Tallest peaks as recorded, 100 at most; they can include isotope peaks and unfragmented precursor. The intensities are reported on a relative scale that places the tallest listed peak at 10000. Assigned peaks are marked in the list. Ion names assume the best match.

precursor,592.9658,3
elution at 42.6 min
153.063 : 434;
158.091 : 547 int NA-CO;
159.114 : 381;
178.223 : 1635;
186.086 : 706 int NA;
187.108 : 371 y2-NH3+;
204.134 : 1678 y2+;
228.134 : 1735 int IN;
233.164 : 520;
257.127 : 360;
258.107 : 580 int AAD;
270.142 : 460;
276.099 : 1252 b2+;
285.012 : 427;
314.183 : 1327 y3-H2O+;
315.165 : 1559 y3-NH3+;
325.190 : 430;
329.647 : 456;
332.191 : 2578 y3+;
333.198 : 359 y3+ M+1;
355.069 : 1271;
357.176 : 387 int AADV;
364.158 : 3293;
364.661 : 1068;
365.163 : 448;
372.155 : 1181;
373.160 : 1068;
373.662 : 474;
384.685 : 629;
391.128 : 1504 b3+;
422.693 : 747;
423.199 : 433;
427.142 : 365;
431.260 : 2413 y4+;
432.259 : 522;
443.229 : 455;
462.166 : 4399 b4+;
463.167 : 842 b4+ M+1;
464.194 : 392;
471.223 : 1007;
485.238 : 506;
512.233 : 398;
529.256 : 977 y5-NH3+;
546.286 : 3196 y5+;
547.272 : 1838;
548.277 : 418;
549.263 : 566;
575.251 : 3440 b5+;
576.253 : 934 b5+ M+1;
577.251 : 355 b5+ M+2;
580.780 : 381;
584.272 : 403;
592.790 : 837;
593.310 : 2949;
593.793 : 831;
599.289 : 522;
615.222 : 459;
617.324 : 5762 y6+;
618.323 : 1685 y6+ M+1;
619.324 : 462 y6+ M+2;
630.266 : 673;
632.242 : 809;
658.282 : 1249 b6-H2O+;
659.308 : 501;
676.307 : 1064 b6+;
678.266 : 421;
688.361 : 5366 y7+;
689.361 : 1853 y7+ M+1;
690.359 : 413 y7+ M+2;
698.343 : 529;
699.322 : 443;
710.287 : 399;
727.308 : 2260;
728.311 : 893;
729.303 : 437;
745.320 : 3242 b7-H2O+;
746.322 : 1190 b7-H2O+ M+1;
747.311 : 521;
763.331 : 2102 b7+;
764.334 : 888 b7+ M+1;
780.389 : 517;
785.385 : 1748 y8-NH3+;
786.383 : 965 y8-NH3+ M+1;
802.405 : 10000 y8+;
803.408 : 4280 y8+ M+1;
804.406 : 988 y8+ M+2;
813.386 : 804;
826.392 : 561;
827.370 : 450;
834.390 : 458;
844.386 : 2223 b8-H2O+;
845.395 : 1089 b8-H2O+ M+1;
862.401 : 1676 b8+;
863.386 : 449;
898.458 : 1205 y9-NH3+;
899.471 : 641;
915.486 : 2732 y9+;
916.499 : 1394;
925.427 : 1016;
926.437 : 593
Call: M[Oxidation]QDAITSVINAADVQGK (prob. 99%)
Chemical formula: C73H125N21O28S
Bond coverage: 14 of 16
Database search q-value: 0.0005
Observed mass: 1775.876 Da
Residues the ladder does not order: M1-Q2, G16-K17

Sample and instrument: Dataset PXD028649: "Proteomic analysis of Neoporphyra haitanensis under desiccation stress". Sample species: Pyropia haitanensis. Recorded for this sample: material: thalli; treatment: desiccation to 5% relative water content. Digestion: trypsin. Peptides were fragmented with HCD and the spectra were recorded on Orbitrap Fusion Lumos.